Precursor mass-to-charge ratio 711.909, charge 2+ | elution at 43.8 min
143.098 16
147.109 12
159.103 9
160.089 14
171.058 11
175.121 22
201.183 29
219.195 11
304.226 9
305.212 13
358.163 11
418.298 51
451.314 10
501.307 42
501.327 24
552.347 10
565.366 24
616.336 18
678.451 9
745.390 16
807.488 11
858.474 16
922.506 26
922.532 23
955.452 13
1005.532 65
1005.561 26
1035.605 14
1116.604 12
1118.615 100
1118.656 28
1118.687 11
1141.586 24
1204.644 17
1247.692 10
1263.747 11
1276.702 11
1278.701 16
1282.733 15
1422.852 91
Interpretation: (itraq8)-LFLEDIVNR - 0.99
Molecular formula: C58[13C]7H107N16[15N]O18
Calculated mass: 1421.8185 Da
Share of listed intensity explained: 37%
Bond coverage: 7 of 8
Residues the ladder does not order: V7-N8
Peak annotations: 175.12 y(1), 305.21 intact tag, 358.16 int(LED), 418.30 b(1), 501.31 y(4), 565.37 b(2), 616.34 y(5), 678.45 b(3), 745.39 y(6), 807.49 b(4), 858.47 y(7), 922.51 b(5), 1005.53 y(8), 1035.61 b(6)

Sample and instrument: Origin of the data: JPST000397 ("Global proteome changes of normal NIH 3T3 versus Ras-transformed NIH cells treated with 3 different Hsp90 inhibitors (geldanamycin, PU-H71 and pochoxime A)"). Origin (species): Mus musculus. The sample: material: cultured fibroblast cells; time: 24 h treatment; medium: DMEM with 10% fetal bovine serum; mixed in run: normal NIH-3T3 and Ras-transformed NIH-3T3 cells treated with vehicle (DMSO), geldanamycin, PU-H71 or pochoxime A. Proteins were cut into peptides with trypsin. Instrument: TripleTOF 5600.